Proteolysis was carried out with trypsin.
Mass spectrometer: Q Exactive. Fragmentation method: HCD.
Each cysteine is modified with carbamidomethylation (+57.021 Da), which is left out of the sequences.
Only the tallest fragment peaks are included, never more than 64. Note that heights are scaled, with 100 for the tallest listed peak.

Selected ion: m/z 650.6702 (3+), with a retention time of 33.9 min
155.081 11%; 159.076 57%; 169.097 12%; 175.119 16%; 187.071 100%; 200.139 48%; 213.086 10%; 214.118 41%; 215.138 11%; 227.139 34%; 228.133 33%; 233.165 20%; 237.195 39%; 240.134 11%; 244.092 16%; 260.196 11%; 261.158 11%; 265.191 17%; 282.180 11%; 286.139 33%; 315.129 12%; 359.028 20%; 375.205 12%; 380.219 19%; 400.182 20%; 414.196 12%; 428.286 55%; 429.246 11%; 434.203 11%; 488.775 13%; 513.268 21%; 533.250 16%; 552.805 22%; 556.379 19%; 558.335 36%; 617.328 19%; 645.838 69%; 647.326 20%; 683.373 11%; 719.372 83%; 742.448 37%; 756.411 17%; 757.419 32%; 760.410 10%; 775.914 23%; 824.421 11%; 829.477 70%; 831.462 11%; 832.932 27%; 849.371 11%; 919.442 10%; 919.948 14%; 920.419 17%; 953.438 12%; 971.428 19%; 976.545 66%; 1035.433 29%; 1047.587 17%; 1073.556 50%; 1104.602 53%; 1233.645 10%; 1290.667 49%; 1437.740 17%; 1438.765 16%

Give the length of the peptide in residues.
The peptide has 19 residues.

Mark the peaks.
187.071: b2
719.372: y14^2
829.477: y8
645.838: y13^2
976.545: y9
159.076: a2
428.286: y4
1104.602: y11
1290.667: y13
200.139: int(NL-CO)
214.118: int(VN)
742.448: y7
286.139: b3
228.133: int(NL)
832.932: y16^2
775.914: y15^2
552.805: y11^2
513.268: b5
400.182: b4
233.165: int(LF-CO)
556.379: y5
617.328: y12^2
1437.740: y14
1047.587: y10
244.092: int(GEG)
488.775: y9^2
375.205: int(NLF)
169.097: int(PA)
315.129: int(GEGA)
260.196: y2
261.158: int(LF)
282.180: int(PAI)
824.421: y16-NH3^2
1233.645: y12

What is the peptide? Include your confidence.
* DAVNLFGEGAFSGEKPAIK	99%

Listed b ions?
b2, b3, b4 and b5.

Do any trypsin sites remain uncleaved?
Missed cleavages: none.